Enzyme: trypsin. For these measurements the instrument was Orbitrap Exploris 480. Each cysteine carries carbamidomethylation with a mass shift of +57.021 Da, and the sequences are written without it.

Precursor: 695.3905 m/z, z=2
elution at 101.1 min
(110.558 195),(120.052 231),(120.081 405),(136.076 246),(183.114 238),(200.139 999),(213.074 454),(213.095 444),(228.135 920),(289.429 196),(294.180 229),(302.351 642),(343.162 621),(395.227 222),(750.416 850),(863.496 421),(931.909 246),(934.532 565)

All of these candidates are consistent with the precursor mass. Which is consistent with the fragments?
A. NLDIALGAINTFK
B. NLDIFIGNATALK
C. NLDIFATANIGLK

A.

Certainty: 99%
Fragment ions: 200.14 a2, 228.14 b2, 750.42 y7, 343.16 b3, 934.53 y9, 863.50 y8, 120.08 F immonium, 294.18 y2, 395.23 y3